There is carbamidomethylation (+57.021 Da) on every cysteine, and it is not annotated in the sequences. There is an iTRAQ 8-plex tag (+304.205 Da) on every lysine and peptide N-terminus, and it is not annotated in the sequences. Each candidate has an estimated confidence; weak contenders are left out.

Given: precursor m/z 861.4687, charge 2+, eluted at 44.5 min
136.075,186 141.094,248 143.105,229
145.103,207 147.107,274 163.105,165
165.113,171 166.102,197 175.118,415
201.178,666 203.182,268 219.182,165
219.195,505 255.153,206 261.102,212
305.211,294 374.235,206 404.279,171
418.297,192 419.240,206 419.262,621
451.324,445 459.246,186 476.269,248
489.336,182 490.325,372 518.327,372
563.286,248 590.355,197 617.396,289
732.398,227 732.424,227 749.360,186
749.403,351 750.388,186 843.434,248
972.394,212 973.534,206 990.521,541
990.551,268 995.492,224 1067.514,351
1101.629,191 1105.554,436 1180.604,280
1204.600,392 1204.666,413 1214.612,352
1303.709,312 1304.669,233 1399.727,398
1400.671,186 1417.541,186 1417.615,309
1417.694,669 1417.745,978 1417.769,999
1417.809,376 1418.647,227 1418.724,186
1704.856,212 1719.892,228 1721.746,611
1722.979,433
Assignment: NVVDQIWSFGPR
P(correct): 99%
Alternatives: none found
Error: +1.4 ppm; Explained intensity: 24%; Backbone bonds with an ion: 8 of 11; Protein: Tr-type G domain-containing protein (EFL1, A0ABI7XSQ3); Neutral mass: 1720.923 Da; Order taken from the database: Q5-I6, F9-P11
Marked peaks: b1 at 419.26; y8 at 990.52; y9 at 1105.55; y1 at 175.12; y10 at 1204.60; a2 at 490.33; b2 at 518.33; y11 at 1303.71; b3 at 617.40; y5 at 563.29; y4 at 476.27; b4 at 732.42; y4-NH3 at 459.25; y6 at 749.36

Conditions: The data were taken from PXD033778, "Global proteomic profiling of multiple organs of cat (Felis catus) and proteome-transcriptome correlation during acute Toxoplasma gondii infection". Sample source (organism): Felis catus. Recorded for this sample: time: 7 days post-infection. Cleavage enzyme: trypsin. The data come from TripleTOF 5600.